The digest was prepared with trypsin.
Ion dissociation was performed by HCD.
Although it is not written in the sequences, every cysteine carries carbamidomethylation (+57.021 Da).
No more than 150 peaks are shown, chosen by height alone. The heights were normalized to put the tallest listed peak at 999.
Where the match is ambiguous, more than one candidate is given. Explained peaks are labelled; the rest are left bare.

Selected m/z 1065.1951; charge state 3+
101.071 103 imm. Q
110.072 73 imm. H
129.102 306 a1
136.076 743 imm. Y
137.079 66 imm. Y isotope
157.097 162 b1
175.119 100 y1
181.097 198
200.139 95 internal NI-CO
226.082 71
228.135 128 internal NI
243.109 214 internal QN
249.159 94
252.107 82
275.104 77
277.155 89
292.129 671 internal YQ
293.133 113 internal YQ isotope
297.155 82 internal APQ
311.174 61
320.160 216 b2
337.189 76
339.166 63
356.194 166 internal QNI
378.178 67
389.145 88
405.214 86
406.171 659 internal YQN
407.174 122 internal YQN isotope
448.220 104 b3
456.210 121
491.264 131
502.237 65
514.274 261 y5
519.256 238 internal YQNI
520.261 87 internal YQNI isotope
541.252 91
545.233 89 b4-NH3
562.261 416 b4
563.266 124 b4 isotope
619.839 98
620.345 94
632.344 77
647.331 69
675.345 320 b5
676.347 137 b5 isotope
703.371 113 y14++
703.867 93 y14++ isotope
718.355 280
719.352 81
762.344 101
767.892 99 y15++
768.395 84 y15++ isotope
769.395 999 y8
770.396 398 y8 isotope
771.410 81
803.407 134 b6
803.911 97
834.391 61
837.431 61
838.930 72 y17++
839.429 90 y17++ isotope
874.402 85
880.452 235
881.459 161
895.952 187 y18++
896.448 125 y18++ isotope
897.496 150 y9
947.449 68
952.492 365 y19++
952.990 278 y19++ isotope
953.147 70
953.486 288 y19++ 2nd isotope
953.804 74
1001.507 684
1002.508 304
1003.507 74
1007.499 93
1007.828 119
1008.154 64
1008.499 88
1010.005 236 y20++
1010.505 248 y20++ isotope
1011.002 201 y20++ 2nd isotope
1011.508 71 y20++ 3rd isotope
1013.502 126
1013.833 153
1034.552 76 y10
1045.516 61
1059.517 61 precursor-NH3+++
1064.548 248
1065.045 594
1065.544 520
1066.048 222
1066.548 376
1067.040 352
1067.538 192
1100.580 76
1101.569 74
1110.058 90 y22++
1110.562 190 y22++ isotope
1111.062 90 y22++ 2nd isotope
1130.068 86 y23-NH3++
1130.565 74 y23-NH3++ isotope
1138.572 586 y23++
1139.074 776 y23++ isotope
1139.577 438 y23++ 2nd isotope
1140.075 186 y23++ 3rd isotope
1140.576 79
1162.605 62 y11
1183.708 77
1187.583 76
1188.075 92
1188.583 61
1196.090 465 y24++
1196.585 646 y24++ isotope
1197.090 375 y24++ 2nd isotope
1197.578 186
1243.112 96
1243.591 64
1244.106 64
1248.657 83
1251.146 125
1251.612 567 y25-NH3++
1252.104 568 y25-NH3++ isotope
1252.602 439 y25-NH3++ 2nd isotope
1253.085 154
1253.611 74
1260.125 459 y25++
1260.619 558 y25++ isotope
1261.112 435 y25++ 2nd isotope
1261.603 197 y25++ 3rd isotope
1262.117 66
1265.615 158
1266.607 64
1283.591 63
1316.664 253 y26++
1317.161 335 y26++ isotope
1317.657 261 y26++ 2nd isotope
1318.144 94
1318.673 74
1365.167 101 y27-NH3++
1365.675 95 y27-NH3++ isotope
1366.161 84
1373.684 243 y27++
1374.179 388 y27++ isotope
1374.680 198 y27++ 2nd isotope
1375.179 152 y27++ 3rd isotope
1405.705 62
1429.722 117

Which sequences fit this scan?
(carb)-IYQNIQDGSLDLNAAESGVQHKPSAPQGGR (firm)

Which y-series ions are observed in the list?
y1, y5, y8, y9, y10, y11, y14, y15, y17, y18, y19, y20, y22, y23, y24, y25, y26 and y27.